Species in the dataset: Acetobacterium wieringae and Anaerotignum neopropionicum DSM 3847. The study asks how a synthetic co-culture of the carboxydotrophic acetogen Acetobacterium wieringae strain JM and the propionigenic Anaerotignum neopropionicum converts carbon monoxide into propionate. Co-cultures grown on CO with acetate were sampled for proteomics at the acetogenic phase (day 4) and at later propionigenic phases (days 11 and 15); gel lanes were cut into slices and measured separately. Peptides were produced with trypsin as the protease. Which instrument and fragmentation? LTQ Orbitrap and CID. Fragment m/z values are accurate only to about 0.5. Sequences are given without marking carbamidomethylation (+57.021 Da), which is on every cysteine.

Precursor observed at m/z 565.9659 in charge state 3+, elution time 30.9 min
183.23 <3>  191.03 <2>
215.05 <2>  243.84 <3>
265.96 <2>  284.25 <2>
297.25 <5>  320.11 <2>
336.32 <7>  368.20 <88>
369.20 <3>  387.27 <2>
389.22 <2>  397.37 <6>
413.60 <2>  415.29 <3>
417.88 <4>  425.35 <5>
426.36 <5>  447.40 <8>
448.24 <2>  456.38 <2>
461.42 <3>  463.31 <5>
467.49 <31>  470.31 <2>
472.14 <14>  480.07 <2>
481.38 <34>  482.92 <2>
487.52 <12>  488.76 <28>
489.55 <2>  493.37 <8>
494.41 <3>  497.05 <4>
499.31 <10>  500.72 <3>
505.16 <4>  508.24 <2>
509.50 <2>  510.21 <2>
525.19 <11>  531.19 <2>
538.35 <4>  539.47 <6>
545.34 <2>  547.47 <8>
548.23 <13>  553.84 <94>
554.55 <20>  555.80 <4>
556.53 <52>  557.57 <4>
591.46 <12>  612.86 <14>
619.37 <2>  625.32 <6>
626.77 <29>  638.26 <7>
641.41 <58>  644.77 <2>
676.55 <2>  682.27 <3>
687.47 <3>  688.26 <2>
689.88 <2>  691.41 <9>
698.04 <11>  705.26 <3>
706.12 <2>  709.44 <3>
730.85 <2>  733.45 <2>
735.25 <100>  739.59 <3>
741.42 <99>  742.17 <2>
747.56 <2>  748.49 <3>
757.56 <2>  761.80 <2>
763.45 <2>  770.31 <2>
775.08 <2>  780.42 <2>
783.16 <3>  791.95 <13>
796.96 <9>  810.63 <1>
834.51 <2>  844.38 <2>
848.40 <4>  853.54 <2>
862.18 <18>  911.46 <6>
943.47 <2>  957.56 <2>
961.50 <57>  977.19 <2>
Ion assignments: {"525.19": "y4", "638.26": "y5 +I", "735.25": "y6 +P", "612.86": "y10 2+", "641.41": "y11 2+ +G", "698.04": "y12 2+ +L", "741.42": "y13 2+ +S", "791.95": "y14 2+ +T", "415.29": "b4", "472.14": "b5 +G", "862.18": "b8 +FDK", "961.50": "b9 +V", "481.38": "b9 2+"}
Candidate: LTSLGFDKVPICM(ox)AK
How sure: very strong, 98%
Alternatives: -
Mods: oxidation on M13 | Precursor mass error: +1.4 ppm | Matched intensity: 41% | Bond coverage: 9 of 14 | Precursor neutral mass: 1694.876 Da | Residues the ladder does not order: F6-K8, C12-K15